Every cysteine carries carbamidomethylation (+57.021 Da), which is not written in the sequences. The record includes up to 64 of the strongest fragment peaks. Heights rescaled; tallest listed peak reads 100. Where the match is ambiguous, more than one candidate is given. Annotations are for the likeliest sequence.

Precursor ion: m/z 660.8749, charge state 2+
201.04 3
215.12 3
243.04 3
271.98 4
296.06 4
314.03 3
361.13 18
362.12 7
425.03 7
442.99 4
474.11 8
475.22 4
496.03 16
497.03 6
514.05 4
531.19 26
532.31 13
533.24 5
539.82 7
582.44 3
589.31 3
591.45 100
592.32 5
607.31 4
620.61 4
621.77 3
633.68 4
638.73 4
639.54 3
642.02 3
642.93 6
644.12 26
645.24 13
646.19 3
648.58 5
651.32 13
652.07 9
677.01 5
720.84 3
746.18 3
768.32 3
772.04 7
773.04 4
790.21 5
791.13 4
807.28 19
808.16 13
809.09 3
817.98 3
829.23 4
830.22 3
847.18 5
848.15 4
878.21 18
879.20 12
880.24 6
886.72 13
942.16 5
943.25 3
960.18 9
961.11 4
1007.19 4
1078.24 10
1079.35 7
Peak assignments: {"361.13": "y3", "474.11": "y4", "531.19": "y5", "644.12": "y6", "807.28": "y7", "878.21": "y8", "1007.19": "y9", "1078.24": "y10", "314.03": "b3", "442.99": "b4", "677.01": "b6", "847.18": "b8", "960.18": "b9", "296.06": "b3-H2O", "425.03": "b4-H2O", "496.03": "b5-H2O", "829.23": "b8-H2O", "942.16": "b9-H2O", "497.03": "b5-H2O M+1", "645.24": "y6 M+1", "830.22": "b8-H2O M+1", "879.20": "y8 M+1", "943.25": "b9-H2O M+1", "961.11": "b9 M+1", "1079.35": "y10 M+1"}
Proposed peptide: EIAEAYLGITIK - 99%
Elemental formula: C61H101N13O19
Calculated monoisotopic mass: 1319.7337 Da
Share of listed intensity explained: 45%
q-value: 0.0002
Precursor neutral mass: 1319.735 Da
Residues whose order the peaks leave open: E1-I2, T10-K12

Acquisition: Cleaved with trypsin. Fragmentation = CID. Fragments were measured at unit resolution, so match them within 0.5 m/z.